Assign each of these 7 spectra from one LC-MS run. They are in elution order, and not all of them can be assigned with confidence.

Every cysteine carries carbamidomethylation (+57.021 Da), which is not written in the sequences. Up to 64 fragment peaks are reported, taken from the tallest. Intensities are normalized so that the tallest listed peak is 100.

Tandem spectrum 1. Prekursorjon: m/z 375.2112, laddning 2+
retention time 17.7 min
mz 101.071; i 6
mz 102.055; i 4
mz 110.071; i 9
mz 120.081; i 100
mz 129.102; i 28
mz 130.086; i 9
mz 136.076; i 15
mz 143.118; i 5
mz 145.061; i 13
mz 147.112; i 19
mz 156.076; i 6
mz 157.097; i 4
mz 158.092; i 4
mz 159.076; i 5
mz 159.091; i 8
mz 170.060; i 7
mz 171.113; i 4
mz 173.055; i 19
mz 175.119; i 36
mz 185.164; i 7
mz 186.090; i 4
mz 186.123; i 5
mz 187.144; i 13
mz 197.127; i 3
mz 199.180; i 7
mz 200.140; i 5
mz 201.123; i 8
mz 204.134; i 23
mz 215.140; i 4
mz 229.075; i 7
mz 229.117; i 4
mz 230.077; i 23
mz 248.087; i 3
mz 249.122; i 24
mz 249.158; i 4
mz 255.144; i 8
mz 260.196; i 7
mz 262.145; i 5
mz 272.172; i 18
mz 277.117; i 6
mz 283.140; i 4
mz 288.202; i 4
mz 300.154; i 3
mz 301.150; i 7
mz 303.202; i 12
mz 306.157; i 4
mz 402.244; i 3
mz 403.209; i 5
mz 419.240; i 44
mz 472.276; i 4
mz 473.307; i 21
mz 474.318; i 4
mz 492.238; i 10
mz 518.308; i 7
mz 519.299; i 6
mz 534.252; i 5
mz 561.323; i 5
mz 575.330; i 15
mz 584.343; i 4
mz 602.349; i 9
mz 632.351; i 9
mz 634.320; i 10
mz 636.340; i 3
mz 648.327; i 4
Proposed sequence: FEGLVGK
Est. probability: 0.85
Close rivals: none
Mods: none
Explained intensity: 39%
Marked peaks:
mz,ion
102.06,imm. E
120.08,imm. F
129.10,y1-H2O
130.09,y1-NH3
147.11,y1
186.12,y2-H2O
204.13,y2
249.12,a2
277.12,b2
300.15,int EGL
303.20,y3
473.31,y5
584.34,y6-H2O
602.35,y6

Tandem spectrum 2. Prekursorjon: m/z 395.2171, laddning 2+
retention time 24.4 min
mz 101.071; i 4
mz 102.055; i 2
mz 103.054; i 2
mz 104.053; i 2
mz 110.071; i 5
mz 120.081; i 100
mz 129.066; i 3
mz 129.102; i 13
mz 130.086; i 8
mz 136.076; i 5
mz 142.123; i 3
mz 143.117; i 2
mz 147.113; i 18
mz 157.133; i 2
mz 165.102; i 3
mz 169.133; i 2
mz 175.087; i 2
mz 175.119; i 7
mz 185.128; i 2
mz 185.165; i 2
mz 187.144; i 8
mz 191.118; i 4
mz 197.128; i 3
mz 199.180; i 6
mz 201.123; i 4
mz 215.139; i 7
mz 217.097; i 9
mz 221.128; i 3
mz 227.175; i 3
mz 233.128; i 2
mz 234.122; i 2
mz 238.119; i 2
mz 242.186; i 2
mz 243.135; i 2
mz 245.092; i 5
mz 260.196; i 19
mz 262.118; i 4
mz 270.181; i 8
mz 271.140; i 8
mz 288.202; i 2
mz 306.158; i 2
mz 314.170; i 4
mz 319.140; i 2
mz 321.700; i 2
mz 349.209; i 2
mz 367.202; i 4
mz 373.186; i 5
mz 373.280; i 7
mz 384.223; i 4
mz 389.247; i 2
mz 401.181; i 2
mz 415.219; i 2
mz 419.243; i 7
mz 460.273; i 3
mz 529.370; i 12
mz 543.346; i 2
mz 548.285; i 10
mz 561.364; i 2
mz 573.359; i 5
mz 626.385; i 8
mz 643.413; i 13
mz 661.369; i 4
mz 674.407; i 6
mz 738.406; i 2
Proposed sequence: GALELMR
Est. probability: 0.85
Close rivals: none
Mods: none
Explained intensity: 10%
Marked peaks:
mz,ion
101.07,a2
102.06,imm. E
104.05,imm. M
129.07,b2
175.12,y1
306.16,y2
419.24,y3
548.29,y4
661.37,y5
Likely co-fragmented peptide: FNGVILK/2 at m/z 395.74, with y1 147.11, y2 260.20, b2 262.12, b3 319.14, y3 373.28, y5 529.37, y6 643.41

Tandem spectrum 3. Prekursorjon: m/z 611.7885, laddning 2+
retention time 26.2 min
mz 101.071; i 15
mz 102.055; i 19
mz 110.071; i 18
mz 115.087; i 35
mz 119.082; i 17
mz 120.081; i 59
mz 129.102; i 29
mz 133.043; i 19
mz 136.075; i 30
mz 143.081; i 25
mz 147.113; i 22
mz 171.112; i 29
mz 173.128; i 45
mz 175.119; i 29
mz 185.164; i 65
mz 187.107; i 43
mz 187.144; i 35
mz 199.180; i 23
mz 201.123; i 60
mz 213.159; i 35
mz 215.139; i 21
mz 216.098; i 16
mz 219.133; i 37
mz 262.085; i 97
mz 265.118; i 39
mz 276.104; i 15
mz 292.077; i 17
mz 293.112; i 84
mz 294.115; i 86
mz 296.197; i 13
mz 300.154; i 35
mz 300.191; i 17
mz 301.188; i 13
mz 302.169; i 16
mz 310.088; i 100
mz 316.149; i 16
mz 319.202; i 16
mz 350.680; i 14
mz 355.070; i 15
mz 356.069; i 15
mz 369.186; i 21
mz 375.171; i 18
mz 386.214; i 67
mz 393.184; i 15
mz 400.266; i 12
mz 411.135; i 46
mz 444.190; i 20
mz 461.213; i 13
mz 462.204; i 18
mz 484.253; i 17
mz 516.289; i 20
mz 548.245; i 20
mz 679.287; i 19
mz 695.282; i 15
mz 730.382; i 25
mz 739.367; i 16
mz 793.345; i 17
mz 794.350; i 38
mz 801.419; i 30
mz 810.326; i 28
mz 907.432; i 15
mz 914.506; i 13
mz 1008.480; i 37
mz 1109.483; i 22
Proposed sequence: LGEIMMSGPCK
Est. probability: 0.90
Close rivals: none
Mods: only the fixed ones
Explained intensity: 16%
Marked peaks:
mz,ion
102.06,imm. E
129.10,y1-H2O
133.04,imm. C(cam)
147.11,y1
171.11,b2
300.15,b3
444.19,y4-NH3
461.21,y4
462.20,y8²⁺
548.25,y5
679.29,y6
810.33,y7
1109.48,y10
Likely co-fragmented peptide: AASQSAEEFLASENRPK/3 at m/z 612.30, with b2 143.08, y3 400.27, y6 730.38, y7 801.42, y8 914.51

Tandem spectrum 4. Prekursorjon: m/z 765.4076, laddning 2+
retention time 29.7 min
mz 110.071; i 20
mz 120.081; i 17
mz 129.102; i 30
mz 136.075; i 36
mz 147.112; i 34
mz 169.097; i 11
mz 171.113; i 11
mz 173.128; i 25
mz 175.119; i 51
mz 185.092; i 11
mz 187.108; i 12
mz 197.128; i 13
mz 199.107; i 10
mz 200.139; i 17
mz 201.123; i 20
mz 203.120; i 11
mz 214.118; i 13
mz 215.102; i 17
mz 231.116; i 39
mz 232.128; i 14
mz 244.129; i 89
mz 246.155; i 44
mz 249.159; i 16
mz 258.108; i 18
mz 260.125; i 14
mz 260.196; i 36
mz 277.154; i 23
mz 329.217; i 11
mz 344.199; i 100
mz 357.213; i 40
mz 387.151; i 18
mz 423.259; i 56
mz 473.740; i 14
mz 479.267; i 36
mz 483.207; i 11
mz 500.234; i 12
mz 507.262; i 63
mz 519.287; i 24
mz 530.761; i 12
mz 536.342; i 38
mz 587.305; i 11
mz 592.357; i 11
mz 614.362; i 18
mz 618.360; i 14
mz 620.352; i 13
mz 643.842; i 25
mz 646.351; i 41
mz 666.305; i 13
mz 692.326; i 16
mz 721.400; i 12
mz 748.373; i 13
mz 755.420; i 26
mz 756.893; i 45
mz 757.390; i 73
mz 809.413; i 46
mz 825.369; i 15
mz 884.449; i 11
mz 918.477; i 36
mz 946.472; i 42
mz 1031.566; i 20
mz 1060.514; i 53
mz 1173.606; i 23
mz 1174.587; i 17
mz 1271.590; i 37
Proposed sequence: not identified

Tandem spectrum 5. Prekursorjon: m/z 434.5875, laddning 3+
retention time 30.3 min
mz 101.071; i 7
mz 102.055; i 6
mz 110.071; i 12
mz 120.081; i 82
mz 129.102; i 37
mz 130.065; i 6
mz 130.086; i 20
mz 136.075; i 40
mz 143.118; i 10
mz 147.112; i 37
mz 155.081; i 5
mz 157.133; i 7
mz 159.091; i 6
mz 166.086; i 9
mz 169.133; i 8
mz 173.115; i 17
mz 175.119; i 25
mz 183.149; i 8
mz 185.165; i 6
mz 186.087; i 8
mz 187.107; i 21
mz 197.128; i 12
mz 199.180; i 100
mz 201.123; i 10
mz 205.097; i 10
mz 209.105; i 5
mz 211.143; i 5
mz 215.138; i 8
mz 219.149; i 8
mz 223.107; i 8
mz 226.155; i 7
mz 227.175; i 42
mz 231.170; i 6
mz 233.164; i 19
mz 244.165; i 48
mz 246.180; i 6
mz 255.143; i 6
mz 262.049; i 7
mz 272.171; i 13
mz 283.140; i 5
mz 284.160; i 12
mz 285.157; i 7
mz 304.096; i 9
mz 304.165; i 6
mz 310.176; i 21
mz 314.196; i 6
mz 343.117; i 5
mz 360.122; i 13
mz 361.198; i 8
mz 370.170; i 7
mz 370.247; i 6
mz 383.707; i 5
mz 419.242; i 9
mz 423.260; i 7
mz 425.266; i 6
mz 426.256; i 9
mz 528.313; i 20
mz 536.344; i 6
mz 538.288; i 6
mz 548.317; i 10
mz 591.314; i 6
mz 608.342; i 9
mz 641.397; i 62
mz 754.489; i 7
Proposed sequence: no peptide assigned

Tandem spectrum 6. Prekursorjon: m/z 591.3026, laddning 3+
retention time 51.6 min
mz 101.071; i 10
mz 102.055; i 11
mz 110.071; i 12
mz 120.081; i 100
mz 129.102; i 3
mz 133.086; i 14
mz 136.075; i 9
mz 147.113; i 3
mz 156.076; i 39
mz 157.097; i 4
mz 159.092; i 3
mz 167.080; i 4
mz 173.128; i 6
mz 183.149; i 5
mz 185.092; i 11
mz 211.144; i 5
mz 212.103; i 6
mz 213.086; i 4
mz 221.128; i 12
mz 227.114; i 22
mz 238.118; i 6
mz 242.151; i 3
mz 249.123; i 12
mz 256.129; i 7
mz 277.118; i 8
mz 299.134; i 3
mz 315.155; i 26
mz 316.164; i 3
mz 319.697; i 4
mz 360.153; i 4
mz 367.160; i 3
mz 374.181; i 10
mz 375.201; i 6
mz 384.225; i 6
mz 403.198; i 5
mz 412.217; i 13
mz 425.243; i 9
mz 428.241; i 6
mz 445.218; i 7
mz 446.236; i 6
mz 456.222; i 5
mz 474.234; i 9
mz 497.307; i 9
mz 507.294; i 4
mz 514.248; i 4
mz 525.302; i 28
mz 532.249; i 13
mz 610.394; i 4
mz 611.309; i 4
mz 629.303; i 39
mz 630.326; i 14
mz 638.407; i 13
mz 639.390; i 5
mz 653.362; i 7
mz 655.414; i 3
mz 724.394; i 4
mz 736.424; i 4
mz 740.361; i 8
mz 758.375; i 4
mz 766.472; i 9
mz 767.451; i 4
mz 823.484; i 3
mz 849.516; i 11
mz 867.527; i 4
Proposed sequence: no reliable match

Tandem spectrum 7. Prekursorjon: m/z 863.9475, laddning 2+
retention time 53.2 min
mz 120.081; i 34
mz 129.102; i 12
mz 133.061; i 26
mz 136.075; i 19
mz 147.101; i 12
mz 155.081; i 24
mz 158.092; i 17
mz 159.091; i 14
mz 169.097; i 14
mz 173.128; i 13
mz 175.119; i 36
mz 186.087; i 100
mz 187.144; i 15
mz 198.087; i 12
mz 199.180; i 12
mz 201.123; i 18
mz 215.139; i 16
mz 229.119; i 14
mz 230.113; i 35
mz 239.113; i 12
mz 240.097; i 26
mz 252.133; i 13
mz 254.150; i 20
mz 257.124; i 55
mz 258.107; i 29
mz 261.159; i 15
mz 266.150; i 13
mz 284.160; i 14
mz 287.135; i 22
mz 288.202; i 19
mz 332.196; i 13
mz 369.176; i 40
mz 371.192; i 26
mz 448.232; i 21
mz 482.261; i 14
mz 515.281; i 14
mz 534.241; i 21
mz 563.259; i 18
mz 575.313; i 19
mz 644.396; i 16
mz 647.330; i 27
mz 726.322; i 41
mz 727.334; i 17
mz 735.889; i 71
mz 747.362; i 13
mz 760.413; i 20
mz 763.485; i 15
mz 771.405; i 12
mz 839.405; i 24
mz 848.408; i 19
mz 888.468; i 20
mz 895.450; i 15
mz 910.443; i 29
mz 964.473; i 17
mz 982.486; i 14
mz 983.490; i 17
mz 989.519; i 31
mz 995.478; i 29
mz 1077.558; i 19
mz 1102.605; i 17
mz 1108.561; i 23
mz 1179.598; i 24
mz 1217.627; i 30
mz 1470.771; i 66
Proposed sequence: unknown

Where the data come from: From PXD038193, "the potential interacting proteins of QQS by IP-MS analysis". Source species: Arabidopsis thaliana. Sample conditions: material: anthers; time: flower stage 12-15; genotype: QQS overexpression (35S:QQS-Flag); extract: anti-FLAG immunoprecipitation. Digest: trypsin. Spectra from LTQ, fragmentation method HCD.